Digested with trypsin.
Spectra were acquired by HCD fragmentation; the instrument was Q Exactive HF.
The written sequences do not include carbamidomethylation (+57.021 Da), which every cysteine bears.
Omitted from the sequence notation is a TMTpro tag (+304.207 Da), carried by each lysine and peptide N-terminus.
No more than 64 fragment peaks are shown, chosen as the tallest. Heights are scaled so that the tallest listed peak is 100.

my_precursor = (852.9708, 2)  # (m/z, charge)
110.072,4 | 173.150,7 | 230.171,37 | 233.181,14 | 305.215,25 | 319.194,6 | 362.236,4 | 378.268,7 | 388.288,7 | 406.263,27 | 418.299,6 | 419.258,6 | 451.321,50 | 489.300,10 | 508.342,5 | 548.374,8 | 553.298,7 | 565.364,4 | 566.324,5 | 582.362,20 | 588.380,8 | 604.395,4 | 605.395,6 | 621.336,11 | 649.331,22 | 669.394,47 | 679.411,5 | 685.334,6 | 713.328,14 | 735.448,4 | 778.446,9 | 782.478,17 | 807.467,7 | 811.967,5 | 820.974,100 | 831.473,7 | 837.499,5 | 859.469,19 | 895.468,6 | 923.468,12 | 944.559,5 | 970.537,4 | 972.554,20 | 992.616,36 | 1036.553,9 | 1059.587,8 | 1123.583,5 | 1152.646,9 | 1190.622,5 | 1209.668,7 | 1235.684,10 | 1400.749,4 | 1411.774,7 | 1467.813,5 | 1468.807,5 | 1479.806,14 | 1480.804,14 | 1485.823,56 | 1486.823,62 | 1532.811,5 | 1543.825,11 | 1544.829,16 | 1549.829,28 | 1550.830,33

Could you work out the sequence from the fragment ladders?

The precursor at m/z 852.9708 with charge 2+ has a neutral mass of 1703.927 Da.

y series (read from the C-terminus; start 19.018, water plus a proton):
y1 451.321: +432.303 = K(+304.21)
y2 582.362: +131.041 = M
y3 669.394: +87.032 = S
y4 782.478: +113.084 = L/I
y6 992.616: +210.138 = tentatively L/I + P, order unknown
y7 1152.646: +160.030 = C(+57.02)
From the end of the y ladder to the whole peptide (MH+): 552.29 = tentatively M(+15.99) + T, after taking off the terminal +304.21, order unknown

b series, reading in from the N-terminus, initial value a proton (1.007):
b1 406.263: +405.256 = T with the terminal +304.21
b2 553.298: +147.035 = M(+15.99)
b3 713.328: +160.030 = C(+57.02)
b5 923.468: +210.140 = tentatively L/I + P, order unknown
b6 1036.553: +113.085 = L/I
b7 1123.583: +87.030 = S
Subtracting water and the last b ion from MH+: 563.34 = tentatively K(+304.21) + M, order unknown

These singly charged ions give only part of the sequence: TM(+15.99)C[gap 210.140]LSMK. Leu and Ile weigh the same, so both are written L.

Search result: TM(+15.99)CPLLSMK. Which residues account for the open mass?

- PL: calculated 210.137, observed 210.140
Total: 1703.927 Da calculated, 1703.927 Da from the precursor.

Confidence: near certain
Peak assignments:
451.321: y1
582.362: y2
669.394: y3
782.478: y4
992.616: y6
1152.646: y7
406.263: b1
553.298: b2
713.328: b3
923.468: b5
1036.553: b6
1123.583: b7
1235.684: y8-64
489.300: b2-64
649.331: b3-64
859.469: b5-64
972.554: b6-64
1059.587: b7-64
1190.622: b8-64
378.268: a1
685.334: a3
895.468: a5
820.974: p-64(2+)
305.215: intact tag